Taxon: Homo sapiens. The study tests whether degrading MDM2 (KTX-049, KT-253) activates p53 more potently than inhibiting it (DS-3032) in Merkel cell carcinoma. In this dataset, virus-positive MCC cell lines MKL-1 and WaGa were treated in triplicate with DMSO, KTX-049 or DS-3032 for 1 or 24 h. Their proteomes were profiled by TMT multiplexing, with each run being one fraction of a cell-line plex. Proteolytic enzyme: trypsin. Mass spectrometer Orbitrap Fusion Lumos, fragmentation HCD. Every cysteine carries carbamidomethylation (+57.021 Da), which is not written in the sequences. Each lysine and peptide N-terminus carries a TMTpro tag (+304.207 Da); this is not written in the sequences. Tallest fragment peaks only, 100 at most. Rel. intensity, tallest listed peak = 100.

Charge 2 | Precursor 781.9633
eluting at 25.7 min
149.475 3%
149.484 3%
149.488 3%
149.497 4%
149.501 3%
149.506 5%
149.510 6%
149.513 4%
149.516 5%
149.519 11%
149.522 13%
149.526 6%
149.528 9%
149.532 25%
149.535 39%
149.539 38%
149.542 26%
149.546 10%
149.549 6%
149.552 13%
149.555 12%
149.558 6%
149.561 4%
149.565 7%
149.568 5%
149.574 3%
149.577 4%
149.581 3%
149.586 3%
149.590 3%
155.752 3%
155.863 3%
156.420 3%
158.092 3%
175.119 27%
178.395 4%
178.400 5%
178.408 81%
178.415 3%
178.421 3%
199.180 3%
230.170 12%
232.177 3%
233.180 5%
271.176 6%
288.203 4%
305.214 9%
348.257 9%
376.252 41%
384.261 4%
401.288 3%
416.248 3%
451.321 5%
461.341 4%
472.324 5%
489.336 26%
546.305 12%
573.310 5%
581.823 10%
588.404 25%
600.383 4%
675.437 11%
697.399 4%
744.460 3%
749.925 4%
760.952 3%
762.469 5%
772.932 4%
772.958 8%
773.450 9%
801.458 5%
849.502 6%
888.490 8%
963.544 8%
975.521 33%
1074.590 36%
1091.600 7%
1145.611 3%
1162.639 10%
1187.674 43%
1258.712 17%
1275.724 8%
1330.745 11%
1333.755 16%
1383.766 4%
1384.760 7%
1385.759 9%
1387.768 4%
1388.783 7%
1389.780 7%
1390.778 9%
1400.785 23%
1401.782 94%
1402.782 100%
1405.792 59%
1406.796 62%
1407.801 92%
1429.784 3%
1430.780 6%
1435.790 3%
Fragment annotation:
| m/z | ion |
|---|---|
| 175.119 | y1 +R |
| 288.203 | y2 +L |
| 401.288 | y3 +L |
| 472.324 | y4 +A |
| 600.383 | y5 +Q |
| 801.458 | y7 +SN |
| 888.490 | y8 +S |
| 975.521 | y9 +S |
| 1074.590 | y10 +V |
| 1187.674 | y11 +I |
| 376.252 | b1 +A |
| 489.336 | b2 +I |
| 588.404 | b3 +V |
| 675.437 | b4 +S |
| 762.469 | b5 +S |
| 849.502 | b6 +S |
| 963.544 | b7 +N |
| 1091.600 | b8 +Q |
| 1162.639 | b9 +A |
| 1275.724 | b10 +L |
| 158.092 | y1-NH3 |
| 271.176 | y2-NH3 |
| 384.261 | y3-NH3 |
| 697.399 | y6-NH3 |
| 744.460 | b5-H2O |
| 1145.611 | b9-NH3 |
| 348.257 | a1 |
| 461.341 | a2 |
| 772.958 | parent-H2O++ |
| 773.450 | parent-NH3++ |
| 305.214 | cleaved tag |
Candidate sequences: {"AIVSSSNQALLR": "99%"}
Modified residues: only the fixed ones
Elemental formula: C61[13C]7H120N18[15N]2O21
Explained intensity: 28%
Cleavages seen: 11 of 11
Observed mass: 1561.912 Da